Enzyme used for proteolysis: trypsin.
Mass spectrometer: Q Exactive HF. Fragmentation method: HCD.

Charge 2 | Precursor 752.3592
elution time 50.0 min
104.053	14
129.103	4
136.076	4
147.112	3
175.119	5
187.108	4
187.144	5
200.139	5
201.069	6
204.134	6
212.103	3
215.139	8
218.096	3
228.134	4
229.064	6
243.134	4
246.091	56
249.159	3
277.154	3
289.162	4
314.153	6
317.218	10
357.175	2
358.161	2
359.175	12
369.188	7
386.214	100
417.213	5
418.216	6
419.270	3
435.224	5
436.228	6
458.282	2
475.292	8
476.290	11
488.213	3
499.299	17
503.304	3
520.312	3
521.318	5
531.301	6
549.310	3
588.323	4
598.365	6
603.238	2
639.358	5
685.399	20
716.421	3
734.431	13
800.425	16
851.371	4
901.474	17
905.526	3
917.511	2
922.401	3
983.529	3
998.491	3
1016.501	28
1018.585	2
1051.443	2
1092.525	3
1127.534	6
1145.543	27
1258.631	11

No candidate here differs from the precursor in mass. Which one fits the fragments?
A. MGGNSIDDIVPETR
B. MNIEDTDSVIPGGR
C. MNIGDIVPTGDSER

B (MNIEDTDSVIPGGR). Series b and y, matched ions: 3 for A, 15 for B and 6 for C.

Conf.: 0.99
Fragment annotation: 104.053: M immonium, 175.119: y1, 187.108: internal-SV, 200.139: internal-NI-28, 212.103: internal-PGG, 215.139: internal-IE-28, 218.096: a2, 228.134: internal-NI, 229.064: b2-17, 243.134: internal-IE, 246.091: b2, 289.162: y3, 357.175: internal-NIE, 358.161: internal-IED, 359.175: b3, 369.188: y4-17, 386.214: y4, 488.213: b4, 499.299: y5, 598.365: y6, 603.238: b5, 685.399: y7, 800.425: y8, 901.474: y9, 998.491: y10-18, 1016.501: y10, 1127.534: y11-18, 1145.543: y11, 1258.631: y12